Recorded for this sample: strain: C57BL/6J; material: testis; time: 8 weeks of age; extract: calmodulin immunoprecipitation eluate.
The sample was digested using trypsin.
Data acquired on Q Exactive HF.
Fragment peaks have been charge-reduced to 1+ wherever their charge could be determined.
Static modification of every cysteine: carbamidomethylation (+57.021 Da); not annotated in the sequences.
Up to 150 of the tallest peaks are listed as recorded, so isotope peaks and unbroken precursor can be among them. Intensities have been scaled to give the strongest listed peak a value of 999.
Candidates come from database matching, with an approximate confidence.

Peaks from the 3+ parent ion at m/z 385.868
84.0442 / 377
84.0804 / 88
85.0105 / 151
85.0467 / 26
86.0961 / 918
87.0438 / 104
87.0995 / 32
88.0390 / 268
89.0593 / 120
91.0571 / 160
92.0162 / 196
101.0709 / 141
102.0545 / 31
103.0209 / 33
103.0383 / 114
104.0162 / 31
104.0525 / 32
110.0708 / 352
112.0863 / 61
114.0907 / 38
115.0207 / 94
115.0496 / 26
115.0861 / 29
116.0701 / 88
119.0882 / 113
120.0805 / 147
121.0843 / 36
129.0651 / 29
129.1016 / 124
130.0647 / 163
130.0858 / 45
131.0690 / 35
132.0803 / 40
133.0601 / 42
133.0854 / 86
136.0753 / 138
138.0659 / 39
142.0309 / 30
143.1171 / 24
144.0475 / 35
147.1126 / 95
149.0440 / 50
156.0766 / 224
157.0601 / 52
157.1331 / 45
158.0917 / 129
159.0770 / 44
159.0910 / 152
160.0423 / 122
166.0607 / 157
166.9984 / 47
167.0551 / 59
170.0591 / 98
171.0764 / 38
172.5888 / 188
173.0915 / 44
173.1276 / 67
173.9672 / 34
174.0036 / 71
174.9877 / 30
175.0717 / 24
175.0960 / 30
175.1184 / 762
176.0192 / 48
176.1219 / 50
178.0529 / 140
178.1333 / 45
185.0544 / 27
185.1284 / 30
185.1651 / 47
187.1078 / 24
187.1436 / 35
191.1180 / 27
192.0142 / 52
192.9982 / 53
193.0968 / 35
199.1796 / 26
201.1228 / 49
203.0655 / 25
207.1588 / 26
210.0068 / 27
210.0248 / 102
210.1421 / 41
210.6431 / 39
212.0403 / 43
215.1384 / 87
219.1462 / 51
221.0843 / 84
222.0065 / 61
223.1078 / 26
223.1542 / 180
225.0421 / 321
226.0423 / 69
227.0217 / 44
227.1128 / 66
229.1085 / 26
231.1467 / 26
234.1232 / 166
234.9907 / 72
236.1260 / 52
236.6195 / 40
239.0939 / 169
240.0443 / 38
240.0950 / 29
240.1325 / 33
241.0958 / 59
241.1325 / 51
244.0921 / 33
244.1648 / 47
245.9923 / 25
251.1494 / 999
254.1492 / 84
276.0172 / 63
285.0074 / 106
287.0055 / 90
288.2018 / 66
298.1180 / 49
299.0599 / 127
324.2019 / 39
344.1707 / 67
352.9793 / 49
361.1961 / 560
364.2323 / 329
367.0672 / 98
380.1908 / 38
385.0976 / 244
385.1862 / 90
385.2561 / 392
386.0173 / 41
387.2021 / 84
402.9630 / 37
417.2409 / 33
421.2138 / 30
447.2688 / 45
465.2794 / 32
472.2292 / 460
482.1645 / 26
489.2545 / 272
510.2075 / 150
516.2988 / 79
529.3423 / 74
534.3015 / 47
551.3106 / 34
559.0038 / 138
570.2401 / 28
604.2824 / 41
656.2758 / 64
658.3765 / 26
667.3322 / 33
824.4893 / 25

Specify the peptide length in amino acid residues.
Residue count: 9.

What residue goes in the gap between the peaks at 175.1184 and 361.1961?
The step is 186.0777; tryptophan (W) has residue mass 186.0793 and matches it.

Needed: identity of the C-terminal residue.
The residue is arginine (R).

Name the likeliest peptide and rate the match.
LHLTSDQWR
Probability correct: 99%

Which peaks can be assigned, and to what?
84.0442: Q-NH3 immonium, 85.0467: Q-NH3 immonium iso1, 86.0961: L/I immonium, 87.0995: L/I immonium iso1, 88.0390: D immonium, 101.0709: Q immonium, 110.0708: H immonium, 112.0863: R-NH3 immonium, 158.0917: y1-NH3, 159.0910: W immonium, 172.5888: y2-NH3 2+, 173.0915: y2-NH3 2+ iso1, 175.0717: int(SD-CO), 175.1184: y1, 176.1219: y1 iso1, 185.0544: int(SD-H2O), 187.1436: int(LT-CO), 203.0655: int(SD), 215.1384: int(LT), 223.1542: a2, 236.6195: y3-NH3 2+, 244.0921: int(DQ), 251.1494: b2, 344.1707: y2-NH3, 361.1961: y2, 364.2323: b3, 380.1908: p-NH3 3+, 447.2688: b4-H2O, 465.2794: b4, 472.2292: y3-NH3, 489.2545: y3, 534.3015: b5-H2O, 604.2824: y4, 667.3322: b6

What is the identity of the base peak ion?
The ion at m/z 251.1494 is b2, corresponding to the first 2 residues (LH), charge 1+.

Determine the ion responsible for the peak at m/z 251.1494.
m/z 251.1494 corresponds to b2, i.e. the first 2 residues (LH), charge 1+.

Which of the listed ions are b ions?
b2, b3, b4 and b6.

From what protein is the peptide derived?
Ig lambda-2 chain C region (Iglc2, P01844), residues 70 to 78 (other genes whose proteins hold it: 1).